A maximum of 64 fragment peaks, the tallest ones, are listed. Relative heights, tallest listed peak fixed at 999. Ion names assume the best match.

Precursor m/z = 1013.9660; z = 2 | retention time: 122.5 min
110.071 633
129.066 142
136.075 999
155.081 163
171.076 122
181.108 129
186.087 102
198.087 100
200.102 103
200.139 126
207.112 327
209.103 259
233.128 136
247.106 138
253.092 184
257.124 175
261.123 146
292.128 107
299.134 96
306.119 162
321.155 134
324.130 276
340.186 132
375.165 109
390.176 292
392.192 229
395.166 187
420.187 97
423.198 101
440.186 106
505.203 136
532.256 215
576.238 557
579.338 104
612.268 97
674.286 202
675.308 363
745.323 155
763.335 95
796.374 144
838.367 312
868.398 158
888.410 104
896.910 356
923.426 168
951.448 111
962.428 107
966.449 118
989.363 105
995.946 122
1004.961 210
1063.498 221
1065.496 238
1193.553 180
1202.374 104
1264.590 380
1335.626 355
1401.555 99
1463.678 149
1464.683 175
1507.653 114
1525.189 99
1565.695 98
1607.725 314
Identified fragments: immonium Y (136.08), immonium H (110.07), y(5) (576.24), y(11) (1264.59), y(6) (675.31), y(19)^2 (896.91), y(12) (1335.63), a(2) (207.11), y(16) (1607.73), y(7) (838.37), y(3) (390.18), internal AN(deam)H (324.13), internal HA (209.10), y(9) (1065.50), a(5) (392.19), precursor-18^2 (1004.96), b(9)-18 (674.29), internal AN(deam)HA (395.17), internal N(deam)H (253.09), y(10) (1193.55), y(14) M+1 (1464.68), internal AGGA (257.12), b(20)^2 (923.43), y(18)^2 (868.40), b(10)-18 (745.32), y(14) (1463.68), internal AG (129.07), y(4) (505.20), internal HA-28 (181.11), y(8) (951.45), b(3) (292.13), b(12) (962.43), y(19)-17^2 (888.41), internal AQ (200.10), internal AGG (186.09), internal VAN(deam)H (423.20), b(5) (420.19), b(10) (763.34)
Sequences that fit: {"YAGGAGSGAAAQNLYVAN(deam)HAY": "99%"}
Modified residues: deamidation on N18 | Elemental formula: C89H127N25O30 | Precursor mass error: -0.3 ppm | Matched intensity: 73% | Backbone bonds with an ion: 15 of 20 | Taxon: Brugia malayi | Order taken from the database: Y1-A2, G4-A5, G6-S7, G8-A9, H19-A20

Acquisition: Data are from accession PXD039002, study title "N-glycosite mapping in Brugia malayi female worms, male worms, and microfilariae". Derived from Brugia malayi. Experimental condition: material: whole worms; time: adult male; treatment: PNGase F deglycosylation in 18O water; extract: total tryptic peptides (no enrichment). Peptides were produced with trypsin as the protease. Measurements were performed with Q Exactive as the instrument.